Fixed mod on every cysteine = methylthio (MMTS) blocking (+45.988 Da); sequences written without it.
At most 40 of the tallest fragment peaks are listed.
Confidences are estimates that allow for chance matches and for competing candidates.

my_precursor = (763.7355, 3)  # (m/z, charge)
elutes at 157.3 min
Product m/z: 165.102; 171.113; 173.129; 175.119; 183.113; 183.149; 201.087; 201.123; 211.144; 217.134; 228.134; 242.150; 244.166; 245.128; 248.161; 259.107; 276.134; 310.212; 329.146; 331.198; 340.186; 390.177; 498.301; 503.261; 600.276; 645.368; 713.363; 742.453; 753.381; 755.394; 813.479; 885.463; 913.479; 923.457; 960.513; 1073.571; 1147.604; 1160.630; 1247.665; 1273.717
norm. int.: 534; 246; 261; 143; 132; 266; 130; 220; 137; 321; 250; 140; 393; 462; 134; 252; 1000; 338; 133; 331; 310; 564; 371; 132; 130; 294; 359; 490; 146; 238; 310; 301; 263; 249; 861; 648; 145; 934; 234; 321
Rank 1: FQNLGQAEQLSISDLFHITK (confidence 0.90)
Mods: none
Chemical formula: C103H161N27O32
Calculated mass: 2288.1801 Da
From protein: GTPase-GDP dissociation stimulator BEM4 (BEM4, P39011)
Residues: 527-546
Species: Saccharomyces cerevisiae
Measured neutral mass: 2288.185 Da
Labelled peaks: y2+ at 248.161, b2-NH3+ at 259.107, b2+ at 276.134, int QAE at 329.146, b3+ at 390.177, y4+ at 498.301, b4+ at 503.261, y5+ at 645.368, y16-NH3++ at 885.463, y8+ at 960.513, y10+ at 1160.630, y11+ at 1273.717

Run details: The sample derives from Saccharomyces cerevisiae. Sample conditions: material: whole cell lysate, affinity pulldown eluate; medium: YPD; time: mid-exponential phase. The digestion used trypsin. Mass spectrometer used: Q Exactive.